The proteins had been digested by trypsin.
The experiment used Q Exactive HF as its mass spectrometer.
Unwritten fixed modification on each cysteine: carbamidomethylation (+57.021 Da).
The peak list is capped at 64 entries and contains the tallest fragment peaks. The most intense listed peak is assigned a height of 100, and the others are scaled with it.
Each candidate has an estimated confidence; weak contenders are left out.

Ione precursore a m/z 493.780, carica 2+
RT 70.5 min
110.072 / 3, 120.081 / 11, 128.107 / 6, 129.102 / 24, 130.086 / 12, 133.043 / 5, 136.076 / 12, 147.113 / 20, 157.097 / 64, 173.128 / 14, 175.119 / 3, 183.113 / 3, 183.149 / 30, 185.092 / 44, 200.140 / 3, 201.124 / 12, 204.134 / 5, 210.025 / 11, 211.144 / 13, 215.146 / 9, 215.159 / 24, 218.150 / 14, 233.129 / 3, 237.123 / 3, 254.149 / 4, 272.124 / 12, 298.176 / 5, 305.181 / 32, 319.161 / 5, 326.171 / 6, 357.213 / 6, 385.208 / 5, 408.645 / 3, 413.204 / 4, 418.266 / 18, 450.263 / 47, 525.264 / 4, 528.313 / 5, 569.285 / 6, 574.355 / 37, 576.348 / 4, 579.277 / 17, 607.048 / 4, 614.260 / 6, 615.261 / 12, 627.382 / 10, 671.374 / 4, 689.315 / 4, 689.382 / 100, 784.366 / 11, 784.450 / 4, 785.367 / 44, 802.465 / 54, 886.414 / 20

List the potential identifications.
{"SPIN[+0.9840]GVISAK": 0.99}

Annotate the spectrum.
m/z 147.11: y1
m/z 218.15: y2
m/z 305.18: y3
m/z 418.27: y4
m/z 574.36: y6
m/z 689.38: y7
m/z 802.47: y8
m/z 450.26: y9²⁺
m/z 185.09: b2
m/z 298.18: b3
m/z 413.20: b4
m/z 129.10: y1-H2O
m/z 130.09: y1-NH3
m/z 200.14: y2-H2O
m/z 201.12: y2-NH3
m/z 671.37: y7-H2O
m/z 784.45: y8-H2O
m/z 157.10: a2
m/z 385.21: a4
m/z 183.15: PI-CO internal
m/z 211.14: PI internal
m/z 272.12: N[+0.9840]GV internal
m/z 326.17: PIN[+0.9840] internal
m/z 357.21: GVIS internal

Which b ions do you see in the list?
b2, b3 and b4.